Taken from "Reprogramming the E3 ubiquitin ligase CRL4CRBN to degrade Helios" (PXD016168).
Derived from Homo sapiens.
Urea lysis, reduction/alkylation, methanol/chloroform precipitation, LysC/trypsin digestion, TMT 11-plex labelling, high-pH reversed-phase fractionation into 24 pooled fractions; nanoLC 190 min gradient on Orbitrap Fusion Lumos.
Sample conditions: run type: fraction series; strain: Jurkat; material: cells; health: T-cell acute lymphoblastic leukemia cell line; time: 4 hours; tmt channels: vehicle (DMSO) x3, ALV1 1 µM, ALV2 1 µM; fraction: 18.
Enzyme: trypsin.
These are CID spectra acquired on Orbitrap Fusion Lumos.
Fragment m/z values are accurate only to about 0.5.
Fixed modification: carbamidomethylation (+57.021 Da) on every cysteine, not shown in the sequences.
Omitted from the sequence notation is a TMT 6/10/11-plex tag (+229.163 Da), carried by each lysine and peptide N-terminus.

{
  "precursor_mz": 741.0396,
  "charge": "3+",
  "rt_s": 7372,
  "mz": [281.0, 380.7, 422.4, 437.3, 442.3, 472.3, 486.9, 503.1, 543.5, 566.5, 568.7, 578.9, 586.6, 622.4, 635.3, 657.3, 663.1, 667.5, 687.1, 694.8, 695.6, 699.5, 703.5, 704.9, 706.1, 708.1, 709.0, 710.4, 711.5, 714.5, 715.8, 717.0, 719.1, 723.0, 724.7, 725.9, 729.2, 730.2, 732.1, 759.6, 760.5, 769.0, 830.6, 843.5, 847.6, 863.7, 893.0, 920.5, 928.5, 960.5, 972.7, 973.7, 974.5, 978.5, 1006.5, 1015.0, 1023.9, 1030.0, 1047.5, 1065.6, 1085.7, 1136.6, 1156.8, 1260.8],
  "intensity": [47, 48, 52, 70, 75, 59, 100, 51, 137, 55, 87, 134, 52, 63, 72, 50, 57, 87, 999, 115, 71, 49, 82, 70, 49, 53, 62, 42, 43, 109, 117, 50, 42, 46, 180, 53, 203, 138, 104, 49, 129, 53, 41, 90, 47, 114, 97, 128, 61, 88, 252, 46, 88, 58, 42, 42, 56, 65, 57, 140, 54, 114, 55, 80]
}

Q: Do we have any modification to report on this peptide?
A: Yes, the following: dioxidation on W11.

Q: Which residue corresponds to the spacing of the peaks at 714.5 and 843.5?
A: Observed difference: 129.0. Matching residue: glutamate (E). Residue mass: 129.0.

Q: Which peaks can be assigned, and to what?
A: 437.3 y3 | 566.5 y4 | 703.5 y5 | 760.5 y6 | 978.5 y7 | 1065.6 y8 | 1136.6 y9 | 568.7 y9²⁺ | 442.3 b2 | 586.6 b4 | 714.5 b5 | 843.5 b6 | 972.7 b7 | 486.9 b7²⁺ | 1085.7 b8 | 543.5 b8²⁺ | 1156.8 b9 | 578.9 b9²⁺ | 622.4 b10²⁺ | 893.0 b14²⁺ | 974.5 b15²⁺ | 960.5 y7-H2O | 973.7 b7 iso1

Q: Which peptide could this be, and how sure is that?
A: LVGSQEELASW[Dioxidation]GHEYVR
Confidence: 0.90

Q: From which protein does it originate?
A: 26S proteasome non-ATPase regulatory subunit 2 (PSMD2, Q13200), residues 144 to 160.

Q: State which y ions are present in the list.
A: y3, y4, y5, y6, y7, y8 and y9.

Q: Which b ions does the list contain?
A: b2, b4, b5, b6, b7, b8, b9, b10, b14 and b15.